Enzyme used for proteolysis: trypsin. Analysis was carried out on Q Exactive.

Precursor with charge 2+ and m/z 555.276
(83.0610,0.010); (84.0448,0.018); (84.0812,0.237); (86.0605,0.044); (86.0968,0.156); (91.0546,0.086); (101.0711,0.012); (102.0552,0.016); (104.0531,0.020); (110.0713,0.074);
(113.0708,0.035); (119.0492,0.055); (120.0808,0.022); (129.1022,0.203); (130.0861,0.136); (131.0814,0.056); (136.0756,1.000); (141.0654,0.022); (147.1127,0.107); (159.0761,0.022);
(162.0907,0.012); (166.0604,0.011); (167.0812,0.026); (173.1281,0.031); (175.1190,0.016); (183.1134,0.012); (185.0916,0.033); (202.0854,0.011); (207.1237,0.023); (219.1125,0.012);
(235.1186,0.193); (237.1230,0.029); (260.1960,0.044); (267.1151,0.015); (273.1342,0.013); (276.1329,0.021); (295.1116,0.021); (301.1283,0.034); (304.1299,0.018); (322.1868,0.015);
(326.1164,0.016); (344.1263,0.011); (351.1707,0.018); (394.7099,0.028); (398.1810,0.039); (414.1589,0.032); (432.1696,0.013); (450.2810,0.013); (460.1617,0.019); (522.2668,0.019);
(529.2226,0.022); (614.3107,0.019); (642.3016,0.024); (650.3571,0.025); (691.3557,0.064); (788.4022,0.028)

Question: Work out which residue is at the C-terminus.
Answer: K, lysine.

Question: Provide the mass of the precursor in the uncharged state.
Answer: 1108.537 Da, where the mass equals 2 times (m/z − 1.00728).

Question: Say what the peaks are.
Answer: y1 +K = 147.1127, y2 +L = 260.1960, y5 +HYM = 691.3557, y6 +P = 788.4022, y6++ = 394.7099, b2 +GT = 159.0761, y1-H2O = 129.1022, y1-NH3 = 130.0861, b2-H2O = 141.0654, b3-H2O = 304.1299, a2 = 131.0814, PH-CO internal = 207.1237, PH internal = 235.1186, YM-CO internal = 267.1151, HY-CO internal = 273.1342, YM internal = 295.1116, HY internal = 301.1283, YPH internal = 398.1810, HYM internal = 432.1696, PHYM internal = 529.2226, PHYML internal = 642.3016, imm K-NH3 = 84.0812, imm L/I = 86.0968, imm M = 104.0531, imm H = 110.0713, imm Y = 136.0756

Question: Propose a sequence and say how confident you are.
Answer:
1. GTYPHYMLK, highly likely, 95%

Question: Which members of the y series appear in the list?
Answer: y1, y2, y5 and y6.

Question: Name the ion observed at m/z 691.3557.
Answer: The peak at m/z 691.3557 comes from y5, that is, the last 5 residues (HYMLK), charge 1+.